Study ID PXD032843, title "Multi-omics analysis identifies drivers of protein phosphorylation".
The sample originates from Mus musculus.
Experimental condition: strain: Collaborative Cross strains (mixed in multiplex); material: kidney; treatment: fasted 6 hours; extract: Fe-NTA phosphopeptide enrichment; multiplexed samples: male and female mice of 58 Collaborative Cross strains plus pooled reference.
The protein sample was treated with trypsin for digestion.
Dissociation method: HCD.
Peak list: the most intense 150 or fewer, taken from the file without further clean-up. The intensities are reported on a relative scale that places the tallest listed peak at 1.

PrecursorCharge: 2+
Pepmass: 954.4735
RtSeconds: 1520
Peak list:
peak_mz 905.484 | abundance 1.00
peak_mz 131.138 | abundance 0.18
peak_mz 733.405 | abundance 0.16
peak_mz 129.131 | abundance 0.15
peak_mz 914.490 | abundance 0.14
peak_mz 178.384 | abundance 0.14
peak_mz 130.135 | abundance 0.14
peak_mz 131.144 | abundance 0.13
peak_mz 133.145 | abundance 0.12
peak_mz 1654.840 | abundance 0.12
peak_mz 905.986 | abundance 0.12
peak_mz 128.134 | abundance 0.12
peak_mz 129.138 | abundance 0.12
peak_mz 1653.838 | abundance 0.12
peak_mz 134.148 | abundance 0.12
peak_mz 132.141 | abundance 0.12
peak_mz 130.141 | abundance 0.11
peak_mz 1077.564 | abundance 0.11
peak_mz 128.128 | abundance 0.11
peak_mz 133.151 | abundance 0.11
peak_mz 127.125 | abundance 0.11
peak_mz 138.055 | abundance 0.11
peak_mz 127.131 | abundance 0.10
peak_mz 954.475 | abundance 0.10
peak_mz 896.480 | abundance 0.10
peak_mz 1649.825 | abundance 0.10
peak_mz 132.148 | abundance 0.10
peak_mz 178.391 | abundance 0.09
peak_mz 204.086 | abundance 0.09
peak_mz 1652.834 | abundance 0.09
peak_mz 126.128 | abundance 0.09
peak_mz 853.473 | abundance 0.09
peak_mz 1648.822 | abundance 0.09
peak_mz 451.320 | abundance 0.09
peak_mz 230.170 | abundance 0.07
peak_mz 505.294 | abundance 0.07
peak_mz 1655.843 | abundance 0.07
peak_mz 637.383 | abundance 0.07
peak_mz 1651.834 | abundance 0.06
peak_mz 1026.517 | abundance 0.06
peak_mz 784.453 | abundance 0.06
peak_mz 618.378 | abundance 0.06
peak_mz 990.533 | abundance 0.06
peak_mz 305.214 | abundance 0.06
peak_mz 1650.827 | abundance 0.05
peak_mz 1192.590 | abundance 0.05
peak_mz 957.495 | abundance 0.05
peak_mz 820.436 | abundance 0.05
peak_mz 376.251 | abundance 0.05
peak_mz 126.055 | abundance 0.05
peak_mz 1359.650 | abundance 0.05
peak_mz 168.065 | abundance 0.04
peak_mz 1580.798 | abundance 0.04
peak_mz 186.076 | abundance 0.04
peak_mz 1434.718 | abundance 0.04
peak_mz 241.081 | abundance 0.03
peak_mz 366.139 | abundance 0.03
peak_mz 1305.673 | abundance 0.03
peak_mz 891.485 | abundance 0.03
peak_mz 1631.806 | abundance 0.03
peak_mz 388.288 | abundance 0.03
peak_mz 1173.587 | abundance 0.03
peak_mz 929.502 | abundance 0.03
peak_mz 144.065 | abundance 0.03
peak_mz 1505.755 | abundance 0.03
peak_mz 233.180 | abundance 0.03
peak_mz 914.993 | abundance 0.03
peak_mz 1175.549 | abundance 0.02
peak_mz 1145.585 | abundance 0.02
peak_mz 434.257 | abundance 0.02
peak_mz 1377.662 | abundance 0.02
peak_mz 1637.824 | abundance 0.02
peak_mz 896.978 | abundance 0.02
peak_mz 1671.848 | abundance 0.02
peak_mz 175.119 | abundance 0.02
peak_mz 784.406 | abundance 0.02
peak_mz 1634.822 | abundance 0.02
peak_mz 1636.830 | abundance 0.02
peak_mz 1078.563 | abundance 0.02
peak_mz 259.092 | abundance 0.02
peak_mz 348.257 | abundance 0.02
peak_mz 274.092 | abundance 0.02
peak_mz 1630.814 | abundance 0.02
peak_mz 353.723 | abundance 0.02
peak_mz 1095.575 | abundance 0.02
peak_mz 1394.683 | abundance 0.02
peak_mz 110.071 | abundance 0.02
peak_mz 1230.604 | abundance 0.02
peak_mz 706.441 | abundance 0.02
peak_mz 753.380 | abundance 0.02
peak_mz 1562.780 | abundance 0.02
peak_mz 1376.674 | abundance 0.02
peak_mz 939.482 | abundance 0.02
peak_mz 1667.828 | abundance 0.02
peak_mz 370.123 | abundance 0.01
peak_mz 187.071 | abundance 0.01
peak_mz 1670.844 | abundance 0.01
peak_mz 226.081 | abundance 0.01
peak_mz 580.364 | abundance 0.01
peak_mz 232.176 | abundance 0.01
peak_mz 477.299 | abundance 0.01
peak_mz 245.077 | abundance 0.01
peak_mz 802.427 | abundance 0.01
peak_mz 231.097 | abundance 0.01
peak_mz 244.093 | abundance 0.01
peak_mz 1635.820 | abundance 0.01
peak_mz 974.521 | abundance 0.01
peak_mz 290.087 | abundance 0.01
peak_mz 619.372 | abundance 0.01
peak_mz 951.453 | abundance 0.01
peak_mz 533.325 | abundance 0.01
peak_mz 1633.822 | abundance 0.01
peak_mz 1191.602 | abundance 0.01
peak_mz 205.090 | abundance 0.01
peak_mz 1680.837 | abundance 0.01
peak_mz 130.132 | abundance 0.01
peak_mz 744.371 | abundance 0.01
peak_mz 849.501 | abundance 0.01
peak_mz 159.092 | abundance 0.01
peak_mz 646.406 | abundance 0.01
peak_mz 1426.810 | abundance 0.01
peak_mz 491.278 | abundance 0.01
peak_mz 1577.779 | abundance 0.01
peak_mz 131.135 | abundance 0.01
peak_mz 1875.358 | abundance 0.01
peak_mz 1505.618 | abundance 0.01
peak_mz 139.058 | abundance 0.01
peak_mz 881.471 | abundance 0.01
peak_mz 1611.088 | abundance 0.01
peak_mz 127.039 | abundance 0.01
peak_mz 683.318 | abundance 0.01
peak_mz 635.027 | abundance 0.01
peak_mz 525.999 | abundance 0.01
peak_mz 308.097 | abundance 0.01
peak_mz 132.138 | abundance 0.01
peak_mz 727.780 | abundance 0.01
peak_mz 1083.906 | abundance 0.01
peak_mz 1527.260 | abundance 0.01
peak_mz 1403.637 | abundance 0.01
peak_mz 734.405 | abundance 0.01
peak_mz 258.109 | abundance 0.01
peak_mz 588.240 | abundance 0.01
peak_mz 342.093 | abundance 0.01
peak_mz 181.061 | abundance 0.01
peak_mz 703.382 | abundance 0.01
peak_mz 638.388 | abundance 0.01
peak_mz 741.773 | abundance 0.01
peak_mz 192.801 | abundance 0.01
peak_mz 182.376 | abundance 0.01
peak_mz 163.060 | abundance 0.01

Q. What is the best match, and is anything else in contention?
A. [+304.2071]-AEIDSHS[+79.9663]FGEK[+304.2071]
Chance of being right: 99%

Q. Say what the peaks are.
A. {"451.320": "y1", "580.364": "y2", "637.383": "y3", "784.453": "y4", "951.453": "y5", "1175.549": "y7", "376.251": "b1", "505.294": "b2", "618.378": "b3", "733.405": "b4", "820.436": "b5", "957.495": "b6", "619.372": "y3-H2O", "853.473": "y5-H3PO4", "990.533": "y6-H3PO4", "1077.564": "y7-H3PO4", "1192.590": "y8-H3PO4", "1305.673": "y9-H3PO4", "1434.718": "y10-H3PO4", "802.427": "b5-H2O", "939.482": "b6-H2O", "1026.517": "b7-H3PO4", "1173.587": "b8-H3PO4", "1230.604": "b9-H3PO4", "1359.650": "b10-H3PO4", "348.257": "a1", "477.299": "a2", "929.502": "a6", "905.484": "parent-H3PO4++", "954.475": "parent++", "187.071": "internal GE", "110.071": "immonium H", "305.214": "whole tag", "126.128": "tag reporter", "127.125": "tag reporter", "127.131": "tag reporter", "128.128": "tag reporter", "128.134": "tag reporter", "129.131": "tag reporter", "129.138": "tag reporter", "130.132": "tag reporter", "130.135": "tag reporter", "130.141": "tag reporter", "131.135": "tag reporter", "131.138": "tag reporter", "131.144": "tag reporter", "132.138": "tag reporter", "132.141": "tag reporter", "132.148": "tag reporter", "133.145": "tag reporter", "133.151": "tag reporter", "134.148": "tag reporter", "638.388": "y3 M+1", "734.405": "b4 M+1", "905.986": "parent-H3PO4++ M+1", "1078.563": "y7-H3PO4 M+1"}

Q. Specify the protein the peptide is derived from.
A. BCL2/adenovirus E1B 19 kDa protein-interacting protein 3 (Bnip3, O55003), residues 73 to 83.

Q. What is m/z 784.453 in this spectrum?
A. m/z 784.453 is y4: the last 4 residues (FGEK), charge 1+.

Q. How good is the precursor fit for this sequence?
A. A theoretical m/z of 954.4734 puts the error at +0.1 ppm.

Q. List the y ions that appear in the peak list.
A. y1, y2, y3, y4, y5 and y7.